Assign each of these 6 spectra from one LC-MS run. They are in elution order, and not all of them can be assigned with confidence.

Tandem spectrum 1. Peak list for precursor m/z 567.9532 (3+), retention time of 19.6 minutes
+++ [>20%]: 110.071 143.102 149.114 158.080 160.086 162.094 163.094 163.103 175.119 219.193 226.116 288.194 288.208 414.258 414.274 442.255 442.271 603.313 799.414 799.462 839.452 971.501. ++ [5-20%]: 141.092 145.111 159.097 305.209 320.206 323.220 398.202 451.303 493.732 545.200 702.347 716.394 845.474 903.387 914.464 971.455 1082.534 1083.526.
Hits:
  (itraq8)-HPQGDM(ox)IAEDIR: likely
Labelled peaks: 175.119 -> y1 | 288.208 -> y2 | 603.313 -> y5 | 716.394 -> y6 | 442.271 -> b1 | 493.732 -> b6++ | 914.464 -> y8-CH4SO | 1082.534 -> b7-NH3 | 414.274 -> a1 | 545.200 -> internal PQGDM(ox) | 110.071 -> imm(H)

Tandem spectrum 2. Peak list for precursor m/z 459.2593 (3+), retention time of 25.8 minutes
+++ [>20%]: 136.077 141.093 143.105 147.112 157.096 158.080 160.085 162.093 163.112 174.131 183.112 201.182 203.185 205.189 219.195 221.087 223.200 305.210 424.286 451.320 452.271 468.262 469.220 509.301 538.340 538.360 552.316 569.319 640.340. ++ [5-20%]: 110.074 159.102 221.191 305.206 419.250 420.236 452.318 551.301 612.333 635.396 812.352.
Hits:
  (itraq8)-FGMTPSK(itraq8): possible
Labelled peaks: 451.320 -> y1 | 538.360 -> y2 | 635.396 -> y3 | 509.301 -> b2 | 640.340 -> b3 | 424.286 -> a1 | 305.210 -> cleaved tag

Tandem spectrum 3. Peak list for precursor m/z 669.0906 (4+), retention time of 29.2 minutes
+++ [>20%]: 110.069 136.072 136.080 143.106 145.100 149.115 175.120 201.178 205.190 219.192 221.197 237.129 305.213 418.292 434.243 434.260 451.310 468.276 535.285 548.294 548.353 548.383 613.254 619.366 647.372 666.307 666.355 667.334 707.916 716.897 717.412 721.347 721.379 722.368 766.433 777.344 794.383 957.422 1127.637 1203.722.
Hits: none found

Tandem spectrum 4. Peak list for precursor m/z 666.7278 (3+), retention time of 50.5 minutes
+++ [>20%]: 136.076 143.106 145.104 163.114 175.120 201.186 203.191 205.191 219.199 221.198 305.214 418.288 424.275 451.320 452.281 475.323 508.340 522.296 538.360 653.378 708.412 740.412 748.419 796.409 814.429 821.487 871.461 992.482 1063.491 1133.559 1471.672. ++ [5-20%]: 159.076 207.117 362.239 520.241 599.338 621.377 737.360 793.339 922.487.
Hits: not identified

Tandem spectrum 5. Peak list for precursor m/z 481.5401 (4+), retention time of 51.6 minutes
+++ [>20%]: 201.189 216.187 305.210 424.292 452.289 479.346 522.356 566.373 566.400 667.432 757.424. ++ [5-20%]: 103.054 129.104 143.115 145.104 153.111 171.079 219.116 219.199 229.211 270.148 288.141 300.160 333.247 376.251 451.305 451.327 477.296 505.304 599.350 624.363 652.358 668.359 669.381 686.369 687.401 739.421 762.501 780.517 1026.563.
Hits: no peptide assigned

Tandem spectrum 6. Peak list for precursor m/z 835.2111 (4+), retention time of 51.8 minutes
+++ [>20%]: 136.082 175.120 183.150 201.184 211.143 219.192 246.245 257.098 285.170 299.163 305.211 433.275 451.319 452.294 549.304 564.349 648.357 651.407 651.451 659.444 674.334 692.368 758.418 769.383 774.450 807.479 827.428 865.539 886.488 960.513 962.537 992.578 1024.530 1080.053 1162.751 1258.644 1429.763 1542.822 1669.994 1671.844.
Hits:
  (itraq8)-QILDWHFANLEFANATPLSTLSLK(itraq8): probable
Labelled peaks: 451.319 -> y1 | 651.451 -> y3 | 1162.751 -> y8 | 433.275 -> b1 | 659.444 -> b3 | 549.304 -> b6++ | 1429.763 -> b9 | 1542.822 -> b10 | 827.428 -> b11-H2O++ | 1080.053 -> b16-NH3++

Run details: This one is from Felis catus. Experimental condition: time: 7 days post-infection. Proteins were cut into peptides with trypsin. The peptides were measured on TripleTOF 5600.